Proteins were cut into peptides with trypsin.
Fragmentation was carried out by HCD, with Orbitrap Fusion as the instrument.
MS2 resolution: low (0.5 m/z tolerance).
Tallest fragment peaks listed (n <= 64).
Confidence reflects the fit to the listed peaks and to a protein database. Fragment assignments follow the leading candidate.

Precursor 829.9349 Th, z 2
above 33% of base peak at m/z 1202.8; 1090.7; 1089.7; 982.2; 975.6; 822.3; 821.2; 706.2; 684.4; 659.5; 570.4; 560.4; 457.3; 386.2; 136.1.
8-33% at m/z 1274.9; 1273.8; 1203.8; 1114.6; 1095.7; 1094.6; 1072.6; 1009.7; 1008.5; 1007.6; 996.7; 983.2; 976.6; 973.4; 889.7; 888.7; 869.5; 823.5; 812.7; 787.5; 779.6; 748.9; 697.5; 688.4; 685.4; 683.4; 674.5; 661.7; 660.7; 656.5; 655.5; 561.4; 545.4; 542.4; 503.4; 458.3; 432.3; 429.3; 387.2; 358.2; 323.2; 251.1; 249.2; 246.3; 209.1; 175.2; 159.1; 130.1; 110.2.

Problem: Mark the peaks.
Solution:
386.2	b3
457.3	b4
706.2	y13(2+)
821.2	parent-18(2+)
1089.7	y10
975.6	y9
1202.8	y11
1090.7	y10+i
684.4	b6
570.4	b5
1203.8	y11+i
110.2	imm H
175.2	y1
358.2	a3
545.4	y5 or y10(2+)
1273.8	y12
432.3	y4
458.3	b4+i
888.7	y8
674.5	y6
429.3	a4
976.6	y9+i
787.5	y7
656.5	y6-18 or a6
889.7	y8+i
1114.6	b10
542.4	a5
685.4	b6+i
1072.6	y10-17
249.2	b2
387.2	b3+i
1274.9	y12+i

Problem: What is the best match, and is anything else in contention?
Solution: (pyro)-QHHALNSTLEISGLR, probability 0.99

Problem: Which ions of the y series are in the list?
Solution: y1, y4, y6, y7, y8, y9, y10, y11, y12 and y13.